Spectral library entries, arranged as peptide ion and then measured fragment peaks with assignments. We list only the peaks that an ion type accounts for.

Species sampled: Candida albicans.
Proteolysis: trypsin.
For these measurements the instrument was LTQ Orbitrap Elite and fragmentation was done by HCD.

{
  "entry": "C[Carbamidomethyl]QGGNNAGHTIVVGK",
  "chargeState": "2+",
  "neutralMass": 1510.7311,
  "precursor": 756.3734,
  "mzs": [204.135,303.204,129.103,110.072,289.098,147.114,133.044,402.273,1223.653,130.087,186.124,605.274,1209.539,346.119,272.070,810.491,616.408,1192.517,997.391,499.201,881.526,747.861,1206.631,1110.470,101.072,101.108],
  "intensities": [999,586,556,373,372,366,359,329,266,201,193,159,154,153,135,123,118,106,100,94,93,86,82,75,73,70],
  "assignment": ["y2","y3","y1-H2O","imm. H","b2","y1","a1","y4","y13","y1-NH3","y2-H2O","b12++","b12","b3","b2-NH3","y8","y6","b12-NH3","b10","b10++","y9","parent-NH3++","y13-NH3","b11","imm. Q","imm. K"]
}
Posterior probability: 99%

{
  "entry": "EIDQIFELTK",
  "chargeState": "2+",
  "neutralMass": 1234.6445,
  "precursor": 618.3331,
  "mzs": [215.140,637.359,244.094,248.162,993.530,357.179,361.247,225.125,750.444,340.152,147.114,277.120,490.290,120.081,390.205,129.103,468.212,861.480,243.135,130.087,102.056,101.072,878.500,472.279,261.161,230.151,518.264,249.125,430.749,372.196,581.300,486.225,491.250,229.119,214.156,233.166,343.237,216.099,860.489,975.516,242.151,201.125],
  "intensities": [999,450,415,316,267,250,231,219,217,216,180,172,161,143,142,121,117,115,110,90,85,69,65,62,59,57,45,42,31,29,26,25,24,24,23,22,21,21,21,19,19,18],
  "assignment": ["a2","y5","internal DQ","y2","y8","internal IDQ","y3","b2-H2O","y6","b3-H2O","y1","internal FE","y4","imm. F","internal IFE","y1-H2O","b4-H2O","y7-NH3","b2","y1-NH3","a1","imm. Q","y7","y4-H2O","internal IF","y2-H2O","internal QIFE","internal FE-CO","y7-H2O++","internal IFE-H2O","b5-H2O","b4","internal FELT","internal ID","internal QI-CO","internal IF-CO","y3-H2O","internal DQ-CO","y7-H2O","y8-H2O","internal QI","internal ID-CO"]
}
Posterior probability: 99%

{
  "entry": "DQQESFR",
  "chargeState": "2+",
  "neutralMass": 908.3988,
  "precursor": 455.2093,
  "mzs": [666.325,175.120,538.266,409.222,120.082,244.094,649.300,101.072,227.067,322.190,158.093,648.313,520.255,777.352,226.084,305.163,324.661,207.115,235.109,112.088,392.196,102.056,216.099],
  "intensities": [999,849,814,746,371,353,341,335,279,260,220,181,177,171,170,128,113,113,97,93,93,90,77],
  "assignment": ["y5","y1","y4","y3","imm. F","b2","y5-NH3","imm. Q","b2-NH3","y2","y1-NH3","y5-H2O","y4-H2O","y6-NH3","b2-H2O","y2-NH3","y5-H2O++","internal SF-CO","internal SF","imm. R-NH3","y3-NH3","imm. E","a2"]
}
Posterior probability: 99%

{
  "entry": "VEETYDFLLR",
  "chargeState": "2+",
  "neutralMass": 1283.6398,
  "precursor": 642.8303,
  "mzs": [201.125,120.082,229.119,1056.543,136.076,175.120,927.497,548.359,663.386,102.056,1185.586,233.166,288.204,1038.530,401.289,261.160,231.098,213.088],
  "intensities": [999,721,587,452,380,379,305,301,239,183,133,125,99,87,80,79,73,66],
  "assignment": ["a2","imm. F","b2","y8","imm. Y","y1","y7","y4","y5","imm. E","y9","internal FL-CO","y2","y8-H2O","y3","internal FL","internal ET","internal ET-H2O"]
}
Posterior probability: 99%